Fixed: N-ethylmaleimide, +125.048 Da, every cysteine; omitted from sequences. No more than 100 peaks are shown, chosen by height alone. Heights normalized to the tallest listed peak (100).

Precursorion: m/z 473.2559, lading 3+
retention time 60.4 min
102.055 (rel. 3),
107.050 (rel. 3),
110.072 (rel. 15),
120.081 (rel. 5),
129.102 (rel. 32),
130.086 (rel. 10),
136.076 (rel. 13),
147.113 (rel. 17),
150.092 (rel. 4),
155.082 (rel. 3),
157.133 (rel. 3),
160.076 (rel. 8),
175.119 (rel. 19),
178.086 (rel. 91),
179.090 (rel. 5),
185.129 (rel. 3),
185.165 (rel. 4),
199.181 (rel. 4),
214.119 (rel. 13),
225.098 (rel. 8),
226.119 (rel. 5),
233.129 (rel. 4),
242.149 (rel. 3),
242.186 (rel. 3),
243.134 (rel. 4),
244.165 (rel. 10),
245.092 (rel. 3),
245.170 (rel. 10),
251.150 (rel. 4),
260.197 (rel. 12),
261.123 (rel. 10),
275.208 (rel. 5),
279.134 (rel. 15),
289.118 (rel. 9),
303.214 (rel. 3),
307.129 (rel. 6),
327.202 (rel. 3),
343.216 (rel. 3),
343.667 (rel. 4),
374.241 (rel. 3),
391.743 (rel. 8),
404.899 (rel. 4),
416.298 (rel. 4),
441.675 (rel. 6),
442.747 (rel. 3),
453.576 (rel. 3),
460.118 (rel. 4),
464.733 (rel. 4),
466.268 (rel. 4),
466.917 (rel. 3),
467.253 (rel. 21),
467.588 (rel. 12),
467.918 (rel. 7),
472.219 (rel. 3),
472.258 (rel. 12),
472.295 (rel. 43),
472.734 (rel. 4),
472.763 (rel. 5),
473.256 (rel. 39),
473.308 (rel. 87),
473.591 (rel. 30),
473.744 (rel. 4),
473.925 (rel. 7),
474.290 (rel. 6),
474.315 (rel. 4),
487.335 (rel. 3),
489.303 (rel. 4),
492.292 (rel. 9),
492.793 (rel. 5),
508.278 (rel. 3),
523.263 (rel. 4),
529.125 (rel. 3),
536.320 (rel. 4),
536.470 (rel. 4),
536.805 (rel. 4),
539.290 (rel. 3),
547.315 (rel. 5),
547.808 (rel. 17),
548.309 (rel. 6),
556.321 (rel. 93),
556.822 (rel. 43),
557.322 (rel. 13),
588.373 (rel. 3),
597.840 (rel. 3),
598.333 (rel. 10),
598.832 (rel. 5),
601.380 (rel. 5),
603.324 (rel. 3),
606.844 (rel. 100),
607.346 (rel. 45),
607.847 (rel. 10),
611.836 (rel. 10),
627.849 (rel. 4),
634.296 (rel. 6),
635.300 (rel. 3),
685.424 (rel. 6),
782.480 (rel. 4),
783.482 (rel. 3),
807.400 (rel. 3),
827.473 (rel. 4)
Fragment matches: 175.119 -> y(1); 303.214 -> y(2); 416.298 -> y(3); 487.335 -> y(4); 601.380 -> y(5); 827.473 -> y(7); 492.292 -> y(8)++; 556.321 -> y(9)++; 606.844 -> y(10)++; 404.899 -> y(10)+++; 307.129 -> b(2); 547.315 -> y(9)-H2O++; 547.808 -> y(9)-NH3++; 597.840 -> y(10)-H2O++; 598.333 -> y(10)-NH3++; 289.118 -> b(2)-H2O; 178.086 -> a(1); 279.134 -> a(2); 467.253 -> p-H2O+++; 473.256 -> p+++; 157.133 -> internal AL-CO; 185.129 -> internal AL; 242.186 -> internal LK; 102.055 -> immonium E; 136.076 -> immonium Y; 179.090 -> a(1) isotope; 467.588 -> p-H2O+++ isotope; 467.918 -> p-H2O+++ 2nd isotope; 473.591 -> p+++ isotope; 473.925 -> p+++ 2nd isotope; 492.793 -> y(8)++ isotope; 548.309 -> y(9)-NH3++ isotope; 556.822 -> y(9)++ isotope; 557.322 -> y(9)++ 2nd isotope; 598.832 -> y(10)-NH3++ isotope; 607.346 -> y(10)++ isotope; 607.847 -> y(10)++ 2nd isotope
Peptide matches: {"(ac)-YTQRPENALKR": "likely, 80%"}
Observed mass: 1416.746 Da

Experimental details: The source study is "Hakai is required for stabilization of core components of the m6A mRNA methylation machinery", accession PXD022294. Sample from Drosophila melanogaster. Sample conditions: strain: S2R+; material: cells; genotype: control knockdown (lacZ dsRNA). Proteins were cut into peptides with trypsin. Tandem mass spectra were obtained on Q Exactive Plus by means of HCD fragmentation.